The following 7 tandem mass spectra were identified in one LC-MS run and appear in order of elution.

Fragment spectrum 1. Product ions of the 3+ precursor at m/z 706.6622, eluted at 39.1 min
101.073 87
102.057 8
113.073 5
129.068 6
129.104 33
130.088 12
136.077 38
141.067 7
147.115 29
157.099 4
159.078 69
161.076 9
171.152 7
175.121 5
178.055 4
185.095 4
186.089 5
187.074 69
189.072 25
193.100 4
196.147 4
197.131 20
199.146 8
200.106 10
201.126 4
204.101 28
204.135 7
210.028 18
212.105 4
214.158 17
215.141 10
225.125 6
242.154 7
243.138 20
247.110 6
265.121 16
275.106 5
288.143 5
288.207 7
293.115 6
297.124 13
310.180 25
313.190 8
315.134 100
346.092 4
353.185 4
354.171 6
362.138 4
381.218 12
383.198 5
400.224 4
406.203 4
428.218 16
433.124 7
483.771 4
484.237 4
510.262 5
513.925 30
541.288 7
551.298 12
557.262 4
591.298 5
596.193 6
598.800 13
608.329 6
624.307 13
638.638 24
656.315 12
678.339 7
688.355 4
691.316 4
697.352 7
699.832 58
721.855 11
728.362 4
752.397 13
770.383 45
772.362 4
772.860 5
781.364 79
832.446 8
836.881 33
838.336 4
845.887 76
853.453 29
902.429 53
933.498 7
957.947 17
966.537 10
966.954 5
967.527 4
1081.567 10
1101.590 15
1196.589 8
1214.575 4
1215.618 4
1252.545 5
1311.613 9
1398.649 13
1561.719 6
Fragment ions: 147.115 [y1] | 310.180 [y2] | 381.218 [y3] | 510.262 [y4] | 624.307 [y5] | 752.397 [y6] | 853.453 [y7] | 966.537 [y8] | 483.771 [y8 2+] | 1081.567 [y9] | 541.288 [y9 2+] | 1196.589 [y10] | 598.800 [y10 2+] | 1311.613 [y11] | 656.315 [y11 2+] | 1398.649 [y12] | 699.832 [y12 2+] | 1561.719 [y13] | 781.364 [y13 2+] | 845.887 [y14 2+] | 902.429 [y15 2+] | 187.074 [b2] | 315.134 [b3] | 428.218 [b4] | 557.262 [b5] | 129.104 [y1-H2O] | 130.088 [y1-NH3] | 691.316 [y12-NH3 2+] | 772.362 [y13-H2O 2+] | 836.881 [y14-H2O 2+] | 957.947 [y16-NH3 2+] | 297.124 [b3-H2O] | 159.078 [a2] | 400.224 [a4] | 197.131 [int(IT-H2O)] | 200.106 [int(AQ)] | 214.158 [int(QI-CO)] | 215.141 [int(IT)] | 225.125 [int(IE-H2O)] | 242.154 [int(QI)] | 243.138 [int(IE)] | 265.121 [int(EY-CO)] | 275.106 [int(EY-H2O)] | 293.115 [int(EY)] | 313.190 [int(AQI)] | 346.092 [int(DDD)] | 406.203 [int(IEY)] | 433.124 [int(SDDD)] | 101.073 [imm Q] | 102.057 [imm E] | 136.077 [imm Y] | 772.860 [y13-H2O 2+ isotope]
Suggested sequence: DAQIEYSDDDITKNEAYK (0.99)
Modifications: none | Elemental formula: C90H136N22O37 | Calculated monoisotopic mass: 2116.9437 Da | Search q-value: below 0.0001

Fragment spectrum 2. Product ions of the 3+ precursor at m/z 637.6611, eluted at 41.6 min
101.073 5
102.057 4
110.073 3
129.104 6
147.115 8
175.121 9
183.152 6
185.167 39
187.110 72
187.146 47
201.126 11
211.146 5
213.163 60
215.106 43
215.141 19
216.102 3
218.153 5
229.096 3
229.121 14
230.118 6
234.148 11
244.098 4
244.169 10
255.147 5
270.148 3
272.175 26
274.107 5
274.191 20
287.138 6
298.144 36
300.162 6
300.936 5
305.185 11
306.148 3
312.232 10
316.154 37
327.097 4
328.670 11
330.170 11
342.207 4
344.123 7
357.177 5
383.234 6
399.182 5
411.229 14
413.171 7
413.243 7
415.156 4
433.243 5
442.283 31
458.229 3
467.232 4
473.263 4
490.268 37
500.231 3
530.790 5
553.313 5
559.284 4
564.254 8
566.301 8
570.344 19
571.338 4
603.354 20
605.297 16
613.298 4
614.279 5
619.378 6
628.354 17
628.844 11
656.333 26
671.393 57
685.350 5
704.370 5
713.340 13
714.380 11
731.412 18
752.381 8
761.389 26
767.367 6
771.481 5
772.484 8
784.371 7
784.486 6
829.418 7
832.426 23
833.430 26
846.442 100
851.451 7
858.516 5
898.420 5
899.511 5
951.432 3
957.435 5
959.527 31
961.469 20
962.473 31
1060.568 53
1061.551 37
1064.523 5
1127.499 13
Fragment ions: 175.121 [y1] | 272.175 [y2] | 442.283 [y4] | 570.344 [y5] | 671.393 [y6] | 784.486 [y7] | 899.511 [y8] | 399.182 [b3] | 500.231 [b4] | 614.279 [b6] | 713.340 [b7] | 357.177 [b7 2+] | 898.420 [b10] | 1127.499 [b12] | 564.254 [b12 2+] | 255.147 [y2-NH3] | 553.313 [y5-NH3] | 685.350 [a7] | 101.073 [imm Q] | 110.073 [imm H]
Suggested sequence: NFHTGGVAGGNDITQGLPR (0.99)
Modifications: none | Elemental formula: C81H127N27O27 | Calculated monoisotopic mass: 1909.9395 Da | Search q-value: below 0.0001
Probably mixed in: DVTIDQLGQASK, charge 2, m/z 637.84; its peaks: 147.115 [y1] | 215.106 [b2] | 234.148 [y2] | 305.185 [y3] | 316.154 [b3] | 433.243 [y4] | 490.268 [y5] | 603.354 [y6] | 731.412 [y7] | 846.442 [y8] | 959.527 [y9]

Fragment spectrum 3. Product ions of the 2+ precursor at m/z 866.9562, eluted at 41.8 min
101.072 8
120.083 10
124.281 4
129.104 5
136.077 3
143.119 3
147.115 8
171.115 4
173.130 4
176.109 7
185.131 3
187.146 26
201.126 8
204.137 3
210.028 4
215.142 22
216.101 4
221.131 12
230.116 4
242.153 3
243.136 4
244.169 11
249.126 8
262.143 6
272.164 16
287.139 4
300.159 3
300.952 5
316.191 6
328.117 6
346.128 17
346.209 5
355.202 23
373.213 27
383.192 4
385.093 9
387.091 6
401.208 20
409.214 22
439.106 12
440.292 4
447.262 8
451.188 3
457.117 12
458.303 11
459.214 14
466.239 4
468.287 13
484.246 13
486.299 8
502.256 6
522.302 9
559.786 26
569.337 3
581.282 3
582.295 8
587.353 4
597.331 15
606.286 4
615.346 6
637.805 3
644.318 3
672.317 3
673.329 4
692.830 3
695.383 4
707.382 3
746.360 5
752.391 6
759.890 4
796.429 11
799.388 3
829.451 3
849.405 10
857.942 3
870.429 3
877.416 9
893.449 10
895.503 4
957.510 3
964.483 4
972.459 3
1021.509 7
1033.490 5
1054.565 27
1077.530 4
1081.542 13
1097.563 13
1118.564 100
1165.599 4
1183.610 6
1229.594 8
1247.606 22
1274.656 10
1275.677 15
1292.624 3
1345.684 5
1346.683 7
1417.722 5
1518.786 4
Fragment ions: 147.115 [y1] | 346.209 [y3] | 447.262 [y4] | 707.382 [y6] | 893.449 [y8] | 964.483 [y9] | 1021.509 [y10] | 1118.564 [y11] | 559.786 [y11 2+] | 1247.606 [y12] | 1417.722 [y14] | 1518.786 [y15] | 759.890 [y15 2+] | 215.142 [b2] | 316.191 [b3] | 373.213 [b4] | 486.299 [b5] | 615.346 [b6] | 129.104 [y1-H2O] | 829.451 [y8-CH4SO] | 957.510 [y10-CH4SO] | 502.256 [y10-H2O 2+] | 1054.565 [y11-CH4SO] | 1183.610 [y12-CH4SO] | 1229.594 [y12-H2O] | 355.202 [b4-H2O] | 468.287 [b5-H2O] | 597.331 [b6-H2O] | 187.146 [a2] | 458.303 [a5] | 857.942 [precursor-H2O 2+] | 143.119 [int(GI-CO)] | 171.115 [int(GI)] | 243.136 [int(IE)] | 272.164 [int(ITG)] | 300.159 [int(GIE)] | 401.208 [int(TGIE)] | 101.072 [imm Q]
Suggested sequence: TITGIEPGAGEM(ox)ITAQK (0.99)
Modifications: oxidation on M12 | Elemental formula: C73H125N19O27S | Calculated monoisotopic mass: 1731.8713 Da | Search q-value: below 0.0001 | Source protein: ABC transporter permease/substrate binding protein (KIJ07_03280, A0ABS7V255) | Protein positions: 423-439 | Organism: Leuconostoc gelidum

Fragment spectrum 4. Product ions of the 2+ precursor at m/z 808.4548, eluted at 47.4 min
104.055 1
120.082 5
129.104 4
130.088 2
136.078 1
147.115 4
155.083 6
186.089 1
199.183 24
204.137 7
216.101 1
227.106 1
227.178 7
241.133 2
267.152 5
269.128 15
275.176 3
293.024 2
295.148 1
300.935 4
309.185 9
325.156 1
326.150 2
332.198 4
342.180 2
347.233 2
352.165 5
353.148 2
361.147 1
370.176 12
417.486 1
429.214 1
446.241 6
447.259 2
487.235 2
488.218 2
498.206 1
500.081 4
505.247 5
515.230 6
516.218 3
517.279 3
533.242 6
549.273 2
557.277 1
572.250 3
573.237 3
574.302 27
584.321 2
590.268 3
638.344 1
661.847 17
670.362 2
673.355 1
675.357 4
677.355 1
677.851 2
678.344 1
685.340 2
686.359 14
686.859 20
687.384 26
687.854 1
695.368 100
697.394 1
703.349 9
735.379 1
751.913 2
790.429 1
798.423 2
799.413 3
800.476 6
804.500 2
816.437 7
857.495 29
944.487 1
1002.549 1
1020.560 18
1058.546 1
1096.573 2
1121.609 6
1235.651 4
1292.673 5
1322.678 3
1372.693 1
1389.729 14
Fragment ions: 147.115 [y1] | 204.137 [y2] | 275.176 [y3] | 332.198 [y4] | 446.241 [y5] | 517.279 [y6] | 574.302 [y7] | 687.384 [y8] | 800.476 [y9] | 857.495 [y10] | 1020.560 [y11] | 1121.609 [y12] | 1235.651 [y13] | 1292.673 [y14] | 1389.729 [y15] | 695.368 [y15 2+] | 751.913 [y16 2+] | 227.178 [b2] | 816.437 [b8] | 129.104 [y1-H2O] | 130.088 [y1-NH3] | 429.214 [y5-NH3] | 557.277 [y7-NH3] | 670.362 [y8-NH3] | 1372.693 [y15-NH3] | 686.359 [y15-H2O 2+] | 686.859 [y15-NH3 2+] | 798.423 [b8-H2O] | 799.413 [b8-NH3] | 199.183 [a2] | 155.083 [int(PG)] | 186.089 [int(AN)] | 216.101 [int(NT)] | 269.128 [int(PGN)] | 370.176 [int(PGNT)] | 533.242 [int(PGNTY)] | 590.268 [int(PGNTYG)] | 136.078 [imm Y]
Suggested sequence: LIPGNTYGIIGANGAGK (0.99)
Modifications: none | Elemental formula: C72H118N20O22 | Calculated monoisotopic mass: 1614.8730 Da | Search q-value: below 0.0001

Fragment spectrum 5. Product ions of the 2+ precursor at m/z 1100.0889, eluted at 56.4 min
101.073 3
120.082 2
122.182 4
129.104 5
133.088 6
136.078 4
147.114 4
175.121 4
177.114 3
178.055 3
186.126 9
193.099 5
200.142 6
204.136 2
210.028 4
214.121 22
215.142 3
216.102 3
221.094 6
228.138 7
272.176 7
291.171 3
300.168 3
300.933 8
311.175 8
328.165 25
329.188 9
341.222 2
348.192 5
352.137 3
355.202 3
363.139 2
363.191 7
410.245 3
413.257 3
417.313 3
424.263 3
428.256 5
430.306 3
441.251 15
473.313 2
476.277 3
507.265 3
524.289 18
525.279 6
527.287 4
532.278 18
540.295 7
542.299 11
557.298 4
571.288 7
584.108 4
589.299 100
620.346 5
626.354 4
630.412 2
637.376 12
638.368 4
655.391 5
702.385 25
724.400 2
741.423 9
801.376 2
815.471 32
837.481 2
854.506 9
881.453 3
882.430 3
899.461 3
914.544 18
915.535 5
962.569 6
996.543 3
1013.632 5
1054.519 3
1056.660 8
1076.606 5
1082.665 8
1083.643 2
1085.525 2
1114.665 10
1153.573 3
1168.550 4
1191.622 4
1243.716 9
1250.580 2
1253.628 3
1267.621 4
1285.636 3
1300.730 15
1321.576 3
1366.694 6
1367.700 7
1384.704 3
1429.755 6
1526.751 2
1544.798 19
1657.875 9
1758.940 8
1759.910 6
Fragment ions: 147.114 [y1] | 204.136 [y2] | 291.171 [y3] | 348.192 [y4] | 532.278 [y6] | 589.299 [y7] | 702.385 [y8] | 815.471 [y9] | 914.544 [y10] | 1114.665 [y12] | 1243.716 [y13] | 1300.730 [y14] | 1429.755 [y15] | 1544.798 [y16] | 1657.875 [y17] | 1758.940 [y18] | 214.121 [b2] | 328.165 [b3] | 441.251 [b4] | 542.299 [b5] | 655.391 [b6] | 899.461 [b8] | 1085.525 [b10] | 1285.636 [b12] | 1384.704 [b13] | 129.104 [y1-H2O] | 571.288 [y7-H2O] | 524.289 [b5-H2O] | 525.279 [b5-NH3] | 637.376 [b6-H2O] | 638.368 [b6-NH3] | 881.453 [b8-H2O] | 882.430 [b8-NH3] | 1168.550 [b11-H2O] | 1267.621 [b12-H2O] | 1366.694 [b13-H2O] | 1367.700 [b13-NH3] | 186.126 [a2] | 300.168 [a3] | 413.257 [a4] | 200.142 [int(NL-CO)] | 215.142 [int(LT)] | 228.138 [int(NL)] | 311.175 [int(NLT-H2O)] | 329.188 [int(NLT)] | 355.202 [int(IGPS)] | 428.256 [int(VNLT)]
Suggested sequence: NVNLTIDEGETVVLIGPSGSGK (0.99)
Modifications: none | Elemental formula: C94H159N25O35 | Calculated monoisotopic mass: 2198.1430 Da | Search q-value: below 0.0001

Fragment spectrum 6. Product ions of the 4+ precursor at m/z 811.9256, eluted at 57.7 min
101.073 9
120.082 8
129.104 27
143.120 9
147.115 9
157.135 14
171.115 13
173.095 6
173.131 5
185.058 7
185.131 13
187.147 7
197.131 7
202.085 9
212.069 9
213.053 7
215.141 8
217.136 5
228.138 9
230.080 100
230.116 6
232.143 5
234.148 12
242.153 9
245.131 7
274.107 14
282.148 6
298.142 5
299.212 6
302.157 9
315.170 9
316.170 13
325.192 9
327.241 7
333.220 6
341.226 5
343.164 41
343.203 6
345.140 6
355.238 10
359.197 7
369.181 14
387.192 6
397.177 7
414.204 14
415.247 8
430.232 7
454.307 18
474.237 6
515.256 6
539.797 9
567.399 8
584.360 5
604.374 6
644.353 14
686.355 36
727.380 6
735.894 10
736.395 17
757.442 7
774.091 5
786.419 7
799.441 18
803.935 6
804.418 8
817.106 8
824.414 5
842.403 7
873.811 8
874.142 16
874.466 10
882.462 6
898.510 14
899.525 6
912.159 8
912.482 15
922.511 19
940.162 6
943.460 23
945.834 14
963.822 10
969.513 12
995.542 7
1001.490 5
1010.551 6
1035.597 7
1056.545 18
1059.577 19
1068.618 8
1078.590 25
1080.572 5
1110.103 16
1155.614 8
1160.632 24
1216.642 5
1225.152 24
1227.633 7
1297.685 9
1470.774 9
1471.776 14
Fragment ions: 147.115 [y1] | 727.380 [y6] | 842.403 [y7] | 943.460 [y8] | 1056.545 [y9] | 1155.614 [y10] | 1470.774 [y13] | 735.894 [y13 2+] | 786.419 [y14 2+] | 215.141 [b2] | 343.203 [b3] | 474.237 [b4] | 644.353 [b6] | 757.442 [b7] | 129.104 [y1-H2O] | 197.131 [b2-H2O] | 325.192 [b3-H2O] | 187.147 [a2] | 101.073 [imm Q] | 120.082 [imm F] | 736.395 [y13 2+ isotope] | 1471.776 [y13 isotope]
Suggested sequence: LTQMVAIPTTSGTGSEVTPFAVITDDQTHVK (0.90)
Modifications: none | Elemental formula: C141H230N36O49S | Calculated monoisotopic mass: 3243.6333 Da | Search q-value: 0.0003 | Source protein: Aldehyde-alcohol dehydrogenase (adhE, A0AB35G039) | Protein positions: 624-654 | Organism: Leuconostoc gelidum

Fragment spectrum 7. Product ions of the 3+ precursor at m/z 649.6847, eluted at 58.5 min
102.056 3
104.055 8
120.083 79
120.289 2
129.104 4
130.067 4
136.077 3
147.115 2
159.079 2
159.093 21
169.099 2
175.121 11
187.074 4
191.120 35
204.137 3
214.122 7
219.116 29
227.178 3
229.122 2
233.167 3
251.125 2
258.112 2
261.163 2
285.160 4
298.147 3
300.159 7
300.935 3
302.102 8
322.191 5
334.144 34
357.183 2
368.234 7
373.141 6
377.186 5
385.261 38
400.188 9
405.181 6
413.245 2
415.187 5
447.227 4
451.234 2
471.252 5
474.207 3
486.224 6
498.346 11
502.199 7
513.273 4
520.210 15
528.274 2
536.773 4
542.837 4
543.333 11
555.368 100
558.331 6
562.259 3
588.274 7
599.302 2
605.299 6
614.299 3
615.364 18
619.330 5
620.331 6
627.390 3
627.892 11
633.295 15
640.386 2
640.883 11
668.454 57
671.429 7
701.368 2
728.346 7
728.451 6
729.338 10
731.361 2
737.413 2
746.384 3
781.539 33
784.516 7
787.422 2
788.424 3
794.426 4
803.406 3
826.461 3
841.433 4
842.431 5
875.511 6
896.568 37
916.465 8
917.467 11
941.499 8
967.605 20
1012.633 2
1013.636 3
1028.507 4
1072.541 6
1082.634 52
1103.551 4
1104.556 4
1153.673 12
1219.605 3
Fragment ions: 147.115 [y1] | 204.137 [y2] | 558.331 [y6] | 875.511 [y9] | 794.426 [b8] | 941.499 [b9] | 471.252 [b9 2+] | 1072.541 [b10] | 536.773 [b10 2+] | 1219.605 [b11] | 129.104 [y1-H2O] | 737.413 [y15-H2O 2+] | 104.055 [imm M] | 120.083 [imm F]
Suggested sequence: DPSRPIGAFMFLGPTGVGK (0.90)
Modifications: none | Elemental formula: C89H139N23O24S | Calculated monoisotopic mass: 1946.0084 Da | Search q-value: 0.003
Probably mixed in: DRLYAPAEWLNYEFR, charge 3, m/z 648.33; its peaks: 175.121 [y1] | 322.191 [y2] | 451.234 [y3] | 614.299 [y4] | 619.330 [b5] | 728.346 [y5] | 787.422 [b7] | 841.433 [y6] | 916.465 [b8]

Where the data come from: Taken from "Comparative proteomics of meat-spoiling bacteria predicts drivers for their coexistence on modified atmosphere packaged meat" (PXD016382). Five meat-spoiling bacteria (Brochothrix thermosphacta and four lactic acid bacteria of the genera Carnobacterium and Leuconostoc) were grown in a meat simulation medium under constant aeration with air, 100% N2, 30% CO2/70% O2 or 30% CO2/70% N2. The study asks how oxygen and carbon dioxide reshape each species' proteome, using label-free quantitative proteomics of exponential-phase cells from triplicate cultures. Sample details: material: bacterial cells; medium: meat simulation medium; time: exponential growth phase. Digestion enzyme: trypsin. Fragmentation was carried out by HCD, with Q Exactive HF-X as the instrument.